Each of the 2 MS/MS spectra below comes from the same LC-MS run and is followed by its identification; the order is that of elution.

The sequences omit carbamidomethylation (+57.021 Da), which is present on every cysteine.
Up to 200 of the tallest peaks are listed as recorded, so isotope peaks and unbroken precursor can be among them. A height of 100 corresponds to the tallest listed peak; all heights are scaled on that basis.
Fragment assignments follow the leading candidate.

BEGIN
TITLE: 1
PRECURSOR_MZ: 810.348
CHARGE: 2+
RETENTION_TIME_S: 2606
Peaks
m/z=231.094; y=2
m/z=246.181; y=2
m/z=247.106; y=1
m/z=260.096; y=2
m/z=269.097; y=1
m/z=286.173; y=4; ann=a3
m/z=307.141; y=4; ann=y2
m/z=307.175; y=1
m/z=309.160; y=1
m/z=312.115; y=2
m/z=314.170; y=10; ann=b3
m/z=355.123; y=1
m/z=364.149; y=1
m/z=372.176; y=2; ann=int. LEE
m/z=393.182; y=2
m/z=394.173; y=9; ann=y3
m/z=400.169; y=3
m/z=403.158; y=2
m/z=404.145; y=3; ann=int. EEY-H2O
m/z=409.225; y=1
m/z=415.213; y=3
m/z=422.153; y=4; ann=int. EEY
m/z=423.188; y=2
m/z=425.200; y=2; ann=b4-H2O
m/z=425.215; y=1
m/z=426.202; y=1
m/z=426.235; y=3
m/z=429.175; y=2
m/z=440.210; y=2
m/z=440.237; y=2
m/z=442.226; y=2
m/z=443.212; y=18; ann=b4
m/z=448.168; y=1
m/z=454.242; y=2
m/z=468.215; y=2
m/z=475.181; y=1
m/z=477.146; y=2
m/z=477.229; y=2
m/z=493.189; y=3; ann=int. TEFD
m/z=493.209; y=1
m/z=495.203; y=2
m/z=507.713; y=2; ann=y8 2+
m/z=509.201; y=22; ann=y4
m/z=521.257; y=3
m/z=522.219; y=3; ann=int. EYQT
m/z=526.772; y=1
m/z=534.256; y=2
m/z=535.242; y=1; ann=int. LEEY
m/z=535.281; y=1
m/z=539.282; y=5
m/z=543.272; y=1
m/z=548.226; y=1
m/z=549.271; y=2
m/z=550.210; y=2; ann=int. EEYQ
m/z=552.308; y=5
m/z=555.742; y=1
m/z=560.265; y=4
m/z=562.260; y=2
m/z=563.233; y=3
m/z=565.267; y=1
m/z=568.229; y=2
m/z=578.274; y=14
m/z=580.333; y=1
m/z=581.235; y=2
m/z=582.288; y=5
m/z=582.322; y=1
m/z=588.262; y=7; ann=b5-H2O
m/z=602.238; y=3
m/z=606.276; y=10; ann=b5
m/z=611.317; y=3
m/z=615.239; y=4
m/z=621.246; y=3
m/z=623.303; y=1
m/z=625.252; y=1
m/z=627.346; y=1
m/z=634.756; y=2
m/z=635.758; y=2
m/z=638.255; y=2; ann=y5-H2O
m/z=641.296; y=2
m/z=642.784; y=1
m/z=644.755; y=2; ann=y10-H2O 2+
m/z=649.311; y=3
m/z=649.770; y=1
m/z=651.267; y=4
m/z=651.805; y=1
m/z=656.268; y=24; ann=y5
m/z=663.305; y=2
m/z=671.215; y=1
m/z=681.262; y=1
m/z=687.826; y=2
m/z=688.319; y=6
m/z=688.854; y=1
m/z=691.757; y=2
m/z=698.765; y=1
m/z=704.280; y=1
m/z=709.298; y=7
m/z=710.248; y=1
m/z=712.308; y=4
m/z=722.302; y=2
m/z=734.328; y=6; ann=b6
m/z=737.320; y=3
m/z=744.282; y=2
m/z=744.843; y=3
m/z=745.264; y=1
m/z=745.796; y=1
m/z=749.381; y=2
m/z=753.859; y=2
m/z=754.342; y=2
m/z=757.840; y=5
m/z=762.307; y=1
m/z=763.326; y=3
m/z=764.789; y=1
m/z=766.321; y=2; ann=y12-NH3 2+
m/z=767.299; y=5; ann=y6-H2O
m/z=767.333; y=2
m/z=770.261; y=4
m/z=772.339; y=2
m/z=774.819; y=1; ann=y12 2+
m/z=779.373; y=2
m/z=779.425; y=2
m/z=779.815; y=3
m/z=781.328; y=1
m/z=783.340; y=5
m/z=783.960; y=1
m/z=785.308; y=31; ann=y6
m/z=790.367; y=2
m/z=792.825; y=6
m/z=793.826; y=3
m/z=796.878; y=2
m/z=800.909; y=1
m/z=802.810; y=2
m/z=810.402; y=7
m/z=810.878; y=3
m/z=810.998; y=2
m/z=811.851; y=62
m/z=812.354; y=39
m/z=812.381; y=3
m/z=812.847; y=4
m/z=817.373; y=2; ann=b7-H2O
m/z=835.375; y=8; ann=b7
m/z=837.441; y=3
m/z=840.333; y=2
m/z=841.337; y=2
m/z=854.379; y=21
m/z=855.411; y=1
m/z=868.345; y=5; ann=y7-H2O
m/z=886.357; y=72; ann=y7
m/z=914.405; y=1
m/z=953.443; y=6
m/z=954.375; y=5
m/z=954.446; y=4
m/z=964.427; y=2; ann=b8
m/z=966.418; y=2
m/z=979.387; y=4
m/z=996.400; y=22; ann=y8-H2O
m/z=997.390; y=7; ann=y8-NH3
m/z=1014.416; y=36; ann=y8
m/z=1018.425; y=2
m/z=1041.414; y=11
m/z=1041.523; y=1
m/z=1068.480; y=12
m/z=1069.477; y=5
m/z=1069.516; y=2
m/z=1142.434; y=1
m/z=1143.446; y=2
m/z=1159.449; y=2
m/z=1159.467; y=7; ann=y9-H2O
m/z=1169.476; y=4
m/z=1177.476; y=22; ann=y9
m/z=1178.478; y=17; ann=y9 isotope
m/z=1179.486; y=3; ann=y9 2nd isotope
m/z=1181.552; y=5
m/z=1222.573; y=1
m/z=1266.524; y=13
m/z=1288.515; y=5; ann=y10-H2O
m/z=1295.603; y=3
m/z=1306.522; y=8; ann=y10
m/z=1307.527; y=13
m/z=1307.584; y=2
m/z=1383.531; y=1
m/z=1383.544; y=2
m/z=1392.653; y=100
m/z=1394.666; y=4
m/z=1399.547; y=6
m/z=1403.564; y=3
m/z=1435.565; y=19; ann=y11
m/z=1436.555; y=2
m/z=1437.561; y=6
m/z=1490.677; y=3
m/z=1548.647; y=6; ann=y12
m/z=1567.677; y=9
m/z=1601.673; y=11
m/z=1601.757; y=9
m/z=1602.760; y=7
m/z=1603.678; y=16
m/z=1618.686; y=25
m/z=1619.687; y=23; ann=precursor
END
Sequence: ALEEYQTEFDSCK
Reliability: almost certain
Lower-ranked matches: none
Explained intensity: 39% | Backbone bonds with an ion: 11 of 12 | Residues whose order the peaks leave open: C12-K13

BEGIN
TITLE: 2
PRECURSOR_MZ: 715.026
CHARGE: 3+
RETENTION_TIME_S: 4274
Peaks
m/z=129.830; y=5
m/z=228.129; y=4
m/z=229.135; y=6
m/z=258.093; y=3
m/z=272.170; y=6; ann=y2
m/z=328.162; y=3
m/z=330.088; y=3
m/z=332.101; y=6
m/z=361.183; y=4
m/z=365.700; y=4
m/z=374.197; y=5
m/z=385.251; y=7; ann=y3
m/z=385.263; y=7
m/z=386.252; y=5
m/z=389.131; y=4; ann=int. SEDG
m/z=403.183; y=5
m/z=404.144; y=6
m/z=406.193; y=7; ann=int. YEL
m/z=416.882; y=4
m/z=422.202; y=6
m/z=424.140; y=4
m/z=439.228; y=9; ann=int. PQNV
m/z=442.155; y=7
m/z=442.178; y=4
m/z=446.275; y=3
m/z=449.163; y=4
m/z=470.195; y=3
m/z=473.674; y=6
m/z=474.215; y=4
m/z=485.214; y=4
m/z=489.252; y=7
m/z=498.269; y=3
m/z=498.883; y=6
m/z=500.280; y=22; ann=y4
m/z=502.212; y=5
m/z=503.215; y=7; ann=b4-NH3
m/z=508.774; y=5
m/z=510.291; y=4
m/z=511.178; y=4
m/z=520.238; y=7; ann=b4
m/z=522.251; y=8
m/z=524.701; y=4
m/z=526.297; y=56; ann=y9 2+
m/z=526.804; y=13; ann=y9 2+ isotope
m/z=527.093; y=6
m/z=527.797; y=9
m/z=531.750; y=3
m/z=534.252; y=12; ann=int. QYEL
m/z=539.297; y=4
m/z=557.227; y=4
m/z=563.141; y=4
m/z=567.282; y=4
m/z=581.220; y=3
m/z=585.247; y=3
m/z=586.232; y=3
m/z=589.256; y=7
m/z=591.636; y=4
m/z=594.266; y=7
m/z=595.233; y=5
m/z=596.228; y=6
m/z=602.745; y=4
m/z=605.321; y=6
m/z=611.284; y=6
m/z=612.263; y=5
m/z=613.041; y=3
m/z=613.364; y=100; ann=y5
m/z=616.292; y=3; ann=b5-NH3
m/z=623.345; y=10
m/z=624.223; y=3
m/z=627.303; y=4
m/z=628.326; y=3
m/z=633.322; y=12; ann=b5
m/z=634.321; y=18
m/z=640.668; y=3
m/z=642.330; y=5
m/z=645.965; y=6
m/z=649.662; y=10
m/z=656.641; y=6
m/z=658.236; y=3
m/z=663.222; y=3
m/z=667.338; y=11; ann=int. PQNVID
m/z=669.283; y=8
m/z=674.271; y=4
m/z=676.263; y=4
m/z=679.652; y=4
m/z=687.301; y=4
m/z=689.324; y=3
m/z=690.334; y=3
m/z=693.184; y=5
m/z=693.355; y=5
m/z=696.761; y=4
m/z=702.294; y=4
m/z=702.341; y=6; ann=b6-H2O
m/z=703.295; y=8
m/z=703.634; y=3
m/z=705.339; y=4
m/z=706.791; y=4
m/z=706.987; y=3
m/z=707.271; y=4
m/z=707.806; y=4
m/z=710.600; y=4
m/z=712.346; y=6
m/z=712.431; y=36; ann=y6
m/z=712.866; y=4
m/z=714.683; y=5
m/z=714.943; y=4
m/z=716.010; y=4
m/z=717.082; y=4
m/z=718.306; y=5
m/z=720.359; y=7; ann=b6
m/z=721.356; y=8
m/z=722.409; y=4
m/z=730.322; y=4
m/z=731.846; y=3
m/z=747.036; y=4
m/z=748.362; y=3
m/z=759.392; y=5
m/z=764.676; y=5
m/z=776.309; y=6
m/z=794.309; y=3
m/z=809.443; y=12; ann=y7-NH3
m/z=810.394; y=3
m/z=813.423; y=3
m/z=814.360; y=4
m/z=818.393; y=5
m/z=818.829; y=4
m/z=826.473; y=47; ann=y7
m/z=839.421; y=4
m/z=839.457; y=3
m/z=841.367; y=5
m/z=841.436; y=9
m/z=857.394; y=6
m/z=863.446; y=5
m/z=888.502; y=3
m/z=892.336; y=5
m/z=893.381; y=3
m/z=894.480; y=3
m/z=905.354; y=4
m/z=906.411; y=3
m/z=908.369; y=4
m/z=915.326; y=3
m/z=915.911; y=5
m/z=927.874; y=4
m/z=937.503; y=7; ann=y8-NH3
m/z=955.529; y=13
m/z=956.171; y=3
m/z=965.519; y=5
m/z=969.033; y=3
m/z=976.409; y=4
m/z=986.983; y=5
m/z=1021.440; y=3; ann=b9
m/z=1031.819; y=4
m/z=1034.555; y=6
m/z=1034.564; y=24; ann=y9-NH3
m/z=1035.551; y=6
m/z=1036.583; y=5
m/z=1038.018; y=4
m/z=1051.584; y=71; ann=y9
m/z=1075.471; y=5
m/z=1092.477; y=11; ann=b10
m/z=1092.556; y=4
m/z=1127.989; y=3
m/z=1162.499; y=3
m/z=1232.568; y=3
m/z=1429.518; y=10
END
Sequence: VQYELSEDGAPQNVIDLPR
Reliability: almost certain
Lower-ranked matches: none
Explained intensity: 43% | Backbone bonds with an ion: 11 of 18 | Residues whose order the peaks leave open: V1-E4, E7-G9, P11-Q12, P18-R19

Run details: The sample was digested using trypsin. Spectra from timsTOF Pro.